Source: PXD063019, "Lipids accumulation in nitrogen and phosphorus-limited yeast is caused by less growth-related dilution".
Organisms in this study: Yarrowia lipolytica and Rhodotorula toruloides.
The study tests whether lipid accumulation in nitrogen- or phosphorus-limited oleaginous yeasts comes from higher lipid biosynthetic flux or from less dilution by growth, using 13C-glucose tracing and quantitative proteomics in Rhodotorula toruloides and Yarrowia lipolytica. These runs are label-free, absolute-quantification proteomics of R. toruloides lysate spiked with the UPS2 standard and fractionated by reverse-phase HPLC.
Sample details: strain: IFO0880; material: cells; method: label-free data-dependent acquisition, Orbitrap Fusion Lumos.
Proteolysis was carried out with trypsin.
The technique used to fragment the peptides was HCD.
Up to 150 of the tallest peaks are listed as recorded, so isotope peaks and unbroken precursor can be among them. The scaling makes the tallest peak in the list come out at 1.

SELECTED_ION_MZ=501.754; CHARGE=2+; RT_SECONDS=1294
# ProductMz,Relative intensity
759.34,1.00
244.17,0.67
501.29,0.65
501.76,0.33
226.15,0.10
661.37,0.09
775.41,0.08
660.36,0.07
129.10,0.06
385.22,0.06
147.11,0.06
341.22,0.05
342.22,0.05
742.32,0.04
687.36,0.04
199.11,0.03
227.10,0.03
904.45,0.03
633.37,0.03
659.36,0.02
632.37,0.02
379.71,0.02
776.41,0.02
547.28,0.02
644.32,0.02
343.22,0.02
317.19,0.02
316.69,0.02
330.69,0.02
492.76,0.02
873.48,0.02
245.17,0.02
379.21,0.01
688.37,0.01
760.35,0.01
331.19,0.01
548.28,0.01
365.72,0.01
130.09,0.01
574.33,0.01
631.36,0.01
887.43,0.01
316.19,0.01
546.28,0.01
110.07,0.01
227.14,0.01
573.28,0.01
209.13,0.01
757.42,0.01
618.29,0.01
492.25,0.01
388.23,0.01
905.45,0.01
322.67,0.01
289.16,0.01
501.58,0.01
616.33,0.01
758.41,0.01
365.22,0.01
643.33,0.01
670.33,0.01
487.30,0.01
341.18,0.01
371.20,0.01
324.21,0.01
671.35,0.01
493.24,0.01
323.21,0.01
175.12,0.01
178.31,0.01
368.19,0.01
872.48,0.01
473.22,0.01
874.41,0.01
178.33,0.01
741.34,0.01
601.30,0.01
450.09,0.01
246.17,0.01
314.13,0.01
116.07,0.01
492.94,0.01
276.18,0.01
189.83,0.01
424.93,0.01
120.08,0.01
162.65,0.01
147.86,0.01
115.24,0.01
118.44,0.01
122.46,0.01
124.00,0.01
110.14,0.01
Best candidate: RLDGMADPK [95%]
Chemical formula: C41H71N13O14S | Measured neutral mass: 1001.493 Da | Residues whose order the peaks leave open: R1-D3, G4-M5
Explained peaks: 129.10 -> y1-H2O | 130.09 -> y1-NH3 | 147.11 -> y1 | 226.15 -> y2-H2O | 227.14 -> y2-NH3 | 244.17 -> y2 | 245.17 -> y2 iso1 | 246.17 -> y2 iso2 | 368.19 -> b3-NH3 | 385.22 -> b3 | 493.24 -> p-NH3²⁺ | 501.76 -> p²⁺ | 573.28 -> b5 | 616.33 -> a6 | 618.29 -> y6 | 644.32 -> b6 | 741.34 -> b7-H2O | 742.32 -> b7-NH3 | 759.34 -> b7 | 760.35 -> b7 iso1